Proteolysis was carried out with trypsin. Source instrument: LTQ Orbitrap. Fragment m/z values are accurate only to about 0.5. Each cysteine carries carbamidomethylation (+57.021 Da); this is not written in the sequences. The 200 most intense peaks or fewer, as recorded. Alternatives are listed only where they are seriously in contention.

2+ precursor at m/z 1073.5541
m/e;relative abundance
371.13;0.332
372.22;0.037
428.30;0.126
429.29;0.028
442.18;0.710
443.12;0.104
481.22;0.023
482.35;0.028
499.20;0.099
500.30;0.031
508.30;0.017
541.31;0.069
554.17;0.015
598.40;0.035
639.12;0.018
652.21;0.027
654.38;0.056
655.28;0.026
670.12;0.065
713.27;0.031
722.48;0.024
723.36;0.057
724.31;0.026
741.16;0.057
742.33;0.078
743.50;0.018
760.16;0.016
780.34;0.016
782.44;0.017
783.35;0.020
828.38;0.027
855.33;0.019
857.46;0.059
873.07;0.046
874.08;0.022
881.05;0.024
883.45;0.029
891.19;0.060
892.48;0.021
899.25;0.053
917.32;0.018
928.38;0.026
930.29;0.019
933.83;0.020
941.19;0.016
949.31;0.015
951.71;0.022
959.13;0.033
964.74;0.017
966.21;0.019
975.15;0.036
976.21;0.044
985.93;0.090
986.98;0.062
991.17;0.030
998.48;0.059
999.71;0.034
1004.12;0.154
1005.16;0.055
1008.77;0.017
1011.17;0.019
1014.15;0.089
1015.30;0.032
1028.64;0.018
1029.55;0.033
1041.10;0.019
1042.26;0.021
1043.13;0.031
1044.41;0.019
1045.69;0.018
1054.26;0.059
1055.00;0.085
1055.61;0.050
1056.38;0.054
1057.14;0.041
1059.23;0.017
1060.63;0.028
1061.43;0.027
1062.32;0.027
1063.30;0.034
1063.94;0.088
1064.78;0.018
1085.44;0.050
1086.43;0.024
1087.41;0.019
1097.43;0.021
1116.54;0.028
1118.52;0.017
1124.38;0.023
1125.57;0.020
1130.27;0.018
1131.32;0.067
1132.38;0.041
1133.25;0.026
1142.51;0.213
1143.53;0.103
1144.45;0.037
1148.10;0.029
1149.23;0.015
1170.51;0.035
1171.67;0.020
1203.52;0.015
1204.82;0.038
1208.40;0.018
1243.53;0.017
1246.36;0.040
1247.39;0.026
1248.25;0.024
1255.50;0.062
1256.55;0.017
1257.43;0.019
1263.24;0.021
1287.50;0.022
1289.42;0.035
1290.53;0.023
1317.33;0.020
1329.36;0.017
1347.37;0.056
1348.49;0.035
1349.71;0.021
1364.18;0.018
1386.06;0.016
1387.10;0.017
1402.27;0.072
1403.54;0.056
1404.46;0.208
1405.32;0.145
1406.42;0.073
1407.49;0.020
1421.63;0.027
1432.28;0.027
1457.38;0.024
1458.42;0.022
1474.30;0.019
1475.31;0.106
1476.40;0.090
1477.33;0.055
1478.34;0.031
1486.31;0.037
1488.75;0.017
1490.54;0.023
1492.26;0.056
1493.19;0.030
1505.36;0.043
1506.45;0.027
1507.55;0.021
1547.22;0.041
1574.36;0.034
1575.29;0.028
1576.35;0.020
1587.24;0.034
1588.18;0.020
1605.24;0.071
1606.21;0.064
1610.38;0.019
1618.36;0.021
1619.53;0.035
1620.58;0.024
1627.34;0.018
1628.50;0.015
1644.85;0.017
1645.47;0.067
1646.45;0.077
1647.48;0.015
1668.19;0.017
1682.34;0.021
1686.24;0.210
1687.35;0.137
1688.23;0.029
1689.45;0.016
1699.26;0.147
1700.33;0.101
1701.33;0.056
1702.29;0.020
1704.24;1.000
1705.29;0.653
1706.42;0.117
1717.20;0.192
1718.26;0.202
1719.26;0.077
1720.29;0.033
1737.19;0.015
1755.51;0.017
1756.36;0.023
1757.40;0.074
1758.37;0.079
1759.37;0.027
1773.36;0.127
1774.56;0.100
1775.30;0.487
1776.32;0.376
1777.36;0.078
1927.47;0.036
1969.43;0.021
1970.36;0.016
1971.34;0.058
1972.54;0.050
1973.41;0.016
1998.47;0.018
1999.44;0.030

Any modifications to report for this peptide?
No modifications to list.

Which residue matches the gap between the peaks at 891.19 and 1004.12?
Gap 112.93: leucine or isoleucine (L/I), residue mass 113.08.

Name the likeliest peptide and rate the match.
TVIEDDAFIGSDTQLVAPVR
Certainty: firm, 99%

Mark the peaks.
371.13 y3; 372.22 y3 isotope; 442.18 y4; 541.31 y5; 654.38 y6; 883.45 y8; 891.19 b8; 998.48 y9; 1004.12 b9; 1005.16 b9 isotope; 1014.15 y19-H2O++; 1085.44 y10; 1086.43 y10 isotope; 1142.51 y11; 1143.53 y11 isotope

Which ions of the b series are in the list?
b8 and b9.

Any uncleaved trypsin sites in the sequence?
There are none.

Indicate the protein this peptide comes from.
Bifunctional protein GlmU (glmU, B2UD47, Ralstonia pickettii), residues 391 to 410.

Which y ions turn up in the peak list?
y3, y4, y5, y6, y8, y9, y10 and y11.